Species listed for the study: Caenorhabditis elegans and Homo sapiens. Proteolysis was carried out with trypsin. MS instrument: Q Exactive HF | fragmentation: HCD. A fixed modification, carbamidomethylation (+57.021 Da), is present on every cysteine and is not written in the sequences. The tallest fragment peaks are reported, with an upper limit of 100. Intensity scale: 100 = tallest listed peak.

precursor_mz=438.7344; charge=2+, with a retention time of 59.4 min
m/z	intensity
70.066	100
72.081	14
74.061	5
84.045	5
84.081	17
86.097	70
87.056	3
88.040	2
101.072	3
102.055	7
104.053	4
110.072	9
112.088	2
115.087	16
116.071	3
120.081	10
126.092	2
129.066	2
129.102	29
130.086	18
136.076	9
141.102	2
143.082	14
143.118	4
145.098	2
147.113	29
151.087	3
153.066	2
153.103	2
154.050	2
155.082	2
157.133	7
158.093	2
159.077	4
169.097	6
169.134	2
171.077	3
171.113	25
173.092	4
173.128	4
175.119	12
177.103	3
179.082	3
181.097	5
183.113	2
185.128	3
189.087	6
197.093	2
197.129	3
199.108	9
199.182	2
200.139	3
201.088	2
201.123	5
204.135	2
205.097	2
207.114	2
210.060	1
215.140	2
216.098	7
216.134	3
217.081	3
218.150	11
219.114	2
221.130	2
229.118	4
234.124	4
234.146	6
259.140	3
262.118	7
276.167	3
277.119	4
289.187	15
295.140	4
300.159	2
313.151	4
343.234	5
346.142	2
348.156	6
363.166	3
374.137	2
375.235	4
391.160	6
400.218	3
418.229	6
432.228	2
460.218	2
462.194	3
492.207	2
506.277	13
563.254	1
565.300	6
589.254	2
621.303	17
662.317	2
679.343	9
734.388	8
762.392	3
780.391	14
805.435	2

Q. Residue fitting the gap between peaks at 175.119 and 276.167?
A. For a gap of 101.048, the match is threonine (T), with residue mass 101.048.

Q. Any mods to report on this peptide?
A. The answer is no.

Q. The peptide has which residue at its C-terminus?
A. R, arginine.

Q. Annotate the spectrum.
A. L/I immonium (86.097), y5+ (621.303), a2+ (115.087), b2+ (143.082), V immonium (72.081), y4+ (506.277), y1+ (175.119), y6+ (734.388), T immonium (74.061), y3+ (375.235), M immonium (104.053), y2-NH3+ (259.140), y2+ (276.167), R-NH3 immonium (112.088), y1-NH3+ (158.093), D immonium (88.040), internal-DMV (346.142)

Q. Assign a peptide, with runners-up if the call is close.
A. AALDMVTR
Confidence: 99%

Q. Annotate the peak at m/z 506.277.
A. The identity of the m/z 506.277 peak is y4+: the last 4 residues (MVTR), charge 1+.